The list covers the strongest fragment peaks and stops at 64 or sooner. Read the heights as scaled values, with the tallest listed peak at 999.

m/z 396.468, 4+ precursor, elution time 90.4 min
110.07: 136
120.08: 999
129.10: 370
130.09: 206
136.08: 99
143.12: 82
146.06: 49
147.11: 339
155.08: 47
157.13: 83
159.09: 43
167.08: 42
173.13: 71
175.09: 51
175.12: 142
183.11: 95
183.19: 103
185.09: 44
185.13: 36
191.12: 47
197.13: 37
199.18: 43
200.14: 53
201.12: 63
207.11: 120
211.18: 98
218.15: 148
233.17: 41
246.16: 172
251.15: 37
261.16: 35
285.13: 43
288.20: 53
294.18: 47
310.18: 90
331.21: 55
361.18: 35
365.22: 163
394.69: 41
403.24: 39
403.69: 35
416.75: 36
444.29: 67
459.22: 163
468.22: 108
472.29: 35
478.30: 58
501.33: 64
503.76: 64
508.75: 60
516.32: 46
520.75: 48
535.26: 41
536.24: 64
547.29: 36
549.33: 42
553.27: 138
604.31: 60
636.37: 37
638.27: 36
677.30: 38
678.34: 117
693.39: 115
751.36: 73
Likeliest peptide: LSEHFHPSVALFAK, 0.99
Formula: C75H111N19O19; Theoretical neutral mass: 1581.8304 Da; Matched intensity: 58%; Bonds covered: 7 of 13; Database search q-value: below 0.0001; Measured neutral mass: 1581.843 Da; Order not shown by the fragments: L1-S2, E3-H6, P7-S8, V9-A10
Annotated peaks: 120.08: imm. F, 129.10: y1-H2O, 147.11: y1, 130.09: y1-NH3, 459.22: b8-H2O++, 365.22: y3, 218.15: y2, 110.07: imm. H, 468.22: b8++, 183.11: y3++, 157.13: int. AL-CO, 751.36: b6, 173.13: a2, 201.12: b2, 508.75: b9-H2O++, 478.30: y4, 200.14: y2-H2O, 185.09: int. PS, 285.13: int. HF, 167.08: int. PS-H2O, 233.17: int. LF-CO, 403.24: int. ALFA, 416.75: y8++, 185.13: int. AL, 261.16: int. LF

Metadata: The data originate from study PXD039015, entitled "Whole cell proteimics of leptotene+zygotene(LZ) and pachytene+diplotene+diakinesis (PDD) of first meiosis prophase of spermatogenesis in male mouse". Species: Mus musculus. The digestion used trypsin. Fragmentation was carried out by HCD, with Q Exactive Plus as the instrument.